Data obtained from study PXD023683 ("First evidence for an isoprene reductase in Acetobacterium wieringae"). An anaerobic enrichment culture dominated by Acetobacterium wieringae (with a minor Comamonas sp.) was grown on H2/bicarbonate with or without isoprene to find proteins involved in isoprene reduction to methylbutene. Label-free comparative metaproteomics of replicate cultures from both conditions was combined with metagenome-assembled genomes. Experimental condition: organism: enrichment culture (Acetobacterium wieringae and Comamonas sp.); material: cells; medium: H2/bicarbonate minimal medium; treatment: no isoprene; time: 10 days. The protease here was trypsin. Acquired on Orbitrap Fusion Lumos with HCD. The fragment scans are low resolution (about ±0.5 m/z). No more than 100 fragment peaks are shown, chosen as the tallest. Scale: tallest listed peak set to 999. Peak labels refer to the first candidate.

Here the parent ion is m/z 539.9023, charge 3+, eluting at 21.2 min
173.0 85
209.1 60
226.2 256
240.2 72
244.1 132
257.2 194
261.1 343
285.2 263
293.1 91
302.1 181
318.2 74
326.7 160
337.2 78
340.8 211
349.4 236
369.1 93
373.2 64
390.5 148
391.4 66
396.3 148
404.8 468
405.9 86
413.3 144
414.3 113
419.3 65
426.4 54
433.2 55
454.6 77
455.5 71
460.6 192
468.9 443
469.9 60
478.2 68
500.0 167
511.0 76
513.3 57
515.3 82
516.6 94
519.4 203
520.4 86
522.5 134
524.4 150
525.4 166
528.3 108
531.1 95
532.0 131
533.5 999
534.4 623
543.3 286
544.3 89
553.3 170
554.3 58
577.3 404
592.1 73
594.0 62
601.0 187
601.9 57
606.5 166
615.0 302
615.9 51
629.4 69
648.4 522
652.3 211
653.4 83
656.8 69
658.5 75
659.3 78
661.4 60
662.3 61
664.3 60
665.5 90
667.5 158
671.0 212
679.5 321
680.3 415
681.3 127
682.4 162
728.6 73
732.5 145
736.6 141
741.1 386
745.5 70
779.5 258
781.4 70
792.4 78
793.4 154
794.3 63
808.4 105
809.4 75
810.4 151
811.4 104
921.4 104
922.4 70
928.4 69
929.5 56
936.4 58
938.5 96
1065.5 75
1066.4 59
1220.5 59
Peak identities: y_2-NH3 244.1 | a_2 257.2 | y_2 261.1 | b_2 285.2 | b_5²⁺ 340.8 | y_3-NH3 373.2 | b_6²⁺ 404.8 | b_7²⁺ 468.9 | a_4 515.3 | b_8-H2O²⁺ 524.4 | b_8²⁺ 533.5 | b_4 543.3 | b_4 M+1 544.3 | y_4 553.3 | y_4 M+1 554.3 | b_9²⁺ 615.0 | a_5 652.3 | b_5-H2O 662.3 | y_5-H2O 664.3 | y_10²⁺ 667.5 | b_10²⁺ 679.5 | b_5 680.3 | b_5 M+1 681.3 | y_5 682.4 | b_11²⁺ 736.6 | y_11²⁺ 741.1 | y_6-H2O 792.4 | y_6-NH3 793.4 | y_6-NH3 M+1 794.3 | b_6 808.4 | y_6 810.4 | b_7 936.4 | y_7 938.5 | b_8 1065.5 | b_8 M+1 1066.4
Proposed sequence: HFEEHQQEYENK [0.99]
Mods: none | Error: -0.3 ppm | Share of listed intensity explained: 47% | Cleavages seen: 10 of 11 | Residues the ladder does not order: none